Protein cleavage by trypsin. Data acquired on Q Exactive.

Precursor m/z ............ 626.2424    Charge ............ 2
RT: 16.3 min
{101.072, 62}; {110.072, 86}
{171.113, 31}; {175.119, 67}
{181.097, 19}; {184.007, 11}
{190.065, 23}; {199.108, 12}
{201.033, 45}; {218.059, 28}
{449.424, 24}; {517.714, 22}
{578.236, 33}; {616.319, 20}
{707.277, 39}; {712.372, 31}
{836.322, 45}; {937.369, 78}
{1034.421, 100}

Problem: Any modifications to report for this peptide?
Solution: Yes. Mods: carbamidomethylation on C2 and carbamidomethylation on C8.

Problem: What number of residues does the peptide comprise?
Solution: 11 amino acid residues.

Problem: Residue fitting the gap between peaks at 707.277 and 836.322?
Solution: The residue matching the gap of 129.045 is glutamate (E), residue mass 129.043.

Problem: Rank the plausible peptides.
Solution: GC(+57.02)PTEEGC(+57.02)GER
ID confidence: confident

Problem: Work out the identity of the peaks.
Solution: 175.119 is y1 +R, 578.236 is y5, 707.277 is y6 +E, 836.322 is y7 +E, 937.369 is y8 +T, 1034.421 is y9 +P, 517.714 is y9²⁺, 218.059 is b2 +GC(+57.02), 190.065 is a2, 171.113 is int. PT-CO, 181.097 is int. PT-H2O, 199.108 is int. PT

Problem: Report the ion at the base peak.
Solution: At m/z 1034.421 the ion is y9, which denotes the last 9 residues (PTEEGCGER), charge 1+.

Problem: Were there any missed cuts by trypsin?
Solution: No missed cleavages.